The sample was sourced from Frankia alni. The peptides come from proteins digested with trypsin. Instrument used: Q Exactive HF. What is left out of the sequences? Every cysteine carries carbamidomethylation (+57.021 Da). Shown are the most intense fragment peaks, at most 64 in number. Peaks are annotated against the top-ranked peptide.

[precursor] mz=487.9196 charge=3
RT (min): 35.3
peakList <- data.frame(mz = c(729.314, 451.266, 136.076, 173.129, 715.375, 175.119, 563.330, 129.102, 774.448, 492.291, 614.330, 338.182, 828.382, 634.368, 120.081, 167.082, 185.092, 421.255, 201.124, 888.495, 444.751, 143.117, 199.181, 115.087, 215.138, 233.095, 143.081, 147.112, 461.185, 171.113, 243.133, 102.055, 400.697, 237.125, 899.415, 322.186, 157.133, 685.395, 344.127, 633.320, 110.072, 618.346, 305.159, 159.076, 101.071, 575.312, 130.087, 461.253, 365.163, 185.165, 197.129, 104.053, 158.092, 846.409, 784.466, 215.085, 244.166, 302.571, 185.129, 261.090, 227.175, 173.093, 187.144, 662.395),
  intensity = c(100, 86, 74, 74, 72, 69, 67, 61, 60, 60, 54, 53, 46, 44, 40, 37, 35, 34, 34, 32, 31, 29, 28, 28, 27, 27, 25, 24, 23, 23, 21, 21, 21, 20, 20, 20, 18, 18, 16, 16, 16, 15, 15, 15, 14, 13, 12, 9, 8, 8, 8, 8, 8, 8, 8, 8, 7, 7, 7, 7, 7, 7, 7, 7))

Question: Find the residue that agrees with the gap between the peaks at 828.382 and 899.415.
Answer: The peaks are 71.033 apart, matching alanine (A) with residue mass 71.037.

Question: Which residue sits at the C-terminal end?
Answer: Arginine (R)

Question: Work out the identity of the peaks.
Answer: 175.12: y1 +R, 322.19: y2 +F, 421.26: y3 +V, 492.29: y4 +A, 563.33: y5 +A, 634.37: y6 +A, 143.08: b2 +AA, 729.31: b7, 365.16: b7^2, 828.38: b8 +V, 899.42: b9 +A, 158.09: y1-NH3, 305.16: y2-NH3, 115.09: a2, 102.06: immonium E, 120.08: immonium F

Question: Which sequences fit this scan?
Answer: AAARDEDVAAAVFR - confident, 99%

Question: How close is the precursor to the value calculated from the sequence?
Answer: Theory gives m/z 487.9197; the error is then -0.2 ppm.

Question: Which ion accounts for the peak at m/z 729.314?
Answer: m/z 729.314 is due to b7, that is, the first 7 residues (AAARDED), charge 1+.